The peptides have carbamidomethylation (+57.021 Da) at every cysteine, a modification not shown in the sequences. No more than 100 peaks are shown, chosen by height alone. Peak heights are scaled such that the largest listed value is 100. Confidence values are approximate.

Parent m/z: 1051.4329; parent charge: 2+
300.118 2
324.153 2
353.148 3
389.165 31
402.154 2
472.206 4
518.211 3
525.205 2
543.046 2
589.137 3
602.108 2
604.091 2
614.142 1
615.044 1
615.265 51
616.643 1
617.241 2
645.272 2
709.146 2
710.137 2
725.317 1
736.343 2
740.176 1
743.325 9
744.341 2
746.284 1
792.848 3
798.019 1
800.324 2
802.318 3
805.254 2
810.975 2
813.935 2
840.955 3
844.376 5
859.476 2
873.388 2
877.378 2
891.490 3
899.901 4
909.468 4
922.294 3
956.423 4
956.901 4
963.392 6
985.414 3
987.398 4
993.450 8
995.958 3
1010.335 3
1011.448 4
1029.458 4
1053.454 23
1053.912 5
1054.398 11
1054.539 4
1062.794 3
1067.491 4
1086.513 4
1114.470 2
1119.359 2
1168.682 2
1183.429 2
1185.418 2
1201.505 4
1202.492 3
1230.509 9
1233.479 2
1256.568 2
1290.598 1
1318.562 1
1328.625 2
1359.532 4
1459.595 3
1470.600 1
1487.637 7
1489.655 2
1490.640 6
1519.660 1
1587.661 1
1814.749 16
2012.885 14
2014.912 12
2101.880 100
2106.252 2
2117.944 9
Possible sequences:
1) SAEPSDREPECTQPEPTGD, probability 0.99
Calculated monoisotopic mass: 2100.8542 Da; Error: -1.4 ppm; Explained intensity: 53%; Bond coverage: 10 of 18; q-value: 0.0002; From protein: TBC1 domain family member 1 (TBC1D1, Q86TI0); Taxon: Homo sapiens; Observed mass: 2100.851 Da
Fragment matches:
389.165  y4
518.211  y5
615.265  y6
844.376  y8
1230.509  y11
1814.749  y16
472.206  b5
743.325  b7
1359.532  b12
1487.637  b13
792.848  b14^2
956.423  b17^2
963.392  y17-18^2
725.317  b7-18
1470.600  b13-17
2101.880  parent
300.118  int(PSD)

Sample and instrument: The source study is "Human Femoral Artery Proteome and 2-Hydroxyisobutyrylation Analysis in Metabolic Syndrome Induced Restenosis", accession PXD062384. This sample is of Homo sapiens origin. The protease here was trypsin. The mass spectrometer used for acquisition was timsTOF Pro. Where isotope peaks gave a fragment's charge, it was converted to its singly charged m/z.